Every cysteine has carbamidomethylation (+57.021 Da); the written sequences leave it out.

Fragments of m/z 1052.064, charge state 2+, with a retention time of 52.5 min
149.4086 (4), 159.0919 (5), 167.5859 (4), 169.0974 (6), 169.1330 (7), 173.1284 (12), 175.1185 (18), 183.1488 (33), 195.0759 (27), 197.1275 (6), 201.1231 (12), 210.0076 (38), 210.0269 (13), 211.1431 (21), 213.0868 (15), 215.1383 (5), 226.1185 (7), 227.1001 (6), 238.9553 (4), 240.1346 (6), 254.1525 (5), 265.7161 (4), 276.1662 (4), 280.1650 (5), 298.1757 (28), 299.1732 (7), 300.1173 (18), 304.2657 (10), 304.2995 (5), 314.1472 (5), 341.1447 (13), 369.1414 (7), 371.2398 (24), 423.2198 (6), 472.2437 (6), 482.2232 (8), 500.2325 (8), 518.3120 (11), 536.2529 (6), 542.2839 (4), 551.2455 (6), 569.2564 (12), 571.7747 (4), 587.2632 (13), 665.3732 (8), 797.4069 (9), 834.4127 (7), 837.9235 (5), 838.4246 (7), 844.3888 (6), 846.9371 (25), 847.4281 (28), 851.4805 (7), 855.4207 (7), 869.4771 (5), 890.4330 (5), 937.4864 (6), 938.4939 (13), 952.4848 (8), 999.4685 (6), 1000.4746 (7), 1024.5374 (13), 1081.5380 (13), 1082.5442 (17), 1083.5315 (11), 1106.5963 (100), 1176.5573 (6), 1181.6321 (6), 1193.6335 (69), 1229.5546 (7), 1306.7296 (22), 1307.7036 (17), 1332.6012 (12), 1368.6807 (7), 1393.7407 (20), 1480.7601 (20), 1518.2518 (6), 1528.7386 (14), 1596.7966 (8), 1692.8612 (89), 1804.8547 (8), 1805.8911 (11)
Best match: SLPLPDSSLSPASSVFFPVR, 99%
Modified residues: none; Calculated monoisotopic mass: 2102.1048 Da; Matched intensity: 58%; Backbone bonds with an ion: 14 of 19; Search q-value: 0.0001; Species: Toxoplasma gondii; Measured neutral mass: 2102.113 Da; Order not fixed by the main ion series: S1-L2, P5-D6, P11-A12, S14-V15, P18-V19
Identified fragments:
169.0974 int(PA)
169.1330 int(PV-CO)
173.1284 a2
175.1185 y1
183.1488 int(LP-CO)
197.1275 int(PV)
201.1231 b2
211.1431 int(LP)
213.0868 int(PD)
280.1650 b3-H2O
298.1757 b3
300.1173 int(PDS)
371.2398 y3
423.2198 int(PLPD)
500.2325 int(PDSSL)
518.3120 y4
587.2632 int(PDSSLS)
665.3732 y5
797.4069 b8
837.9235 y16-H2O 2+
838.4246 y16-NH3 2+
846.9371 y16 2+
851.4805 y7
938.4939 y8
1106.5963 y10
1193.6335 y11
1306.7296 y12
1393.7407 y13
1480.7601 y14
1692.8612 y16

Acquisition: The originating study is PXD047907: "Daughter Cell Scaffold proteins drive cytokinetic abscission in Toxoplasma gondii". Species of origin: Toxoplasma gondii GT1. Experimental condition: material: tachyzoites. Digestion protease: trypsin. Tandem mass spectra were obtained on Q Exactive.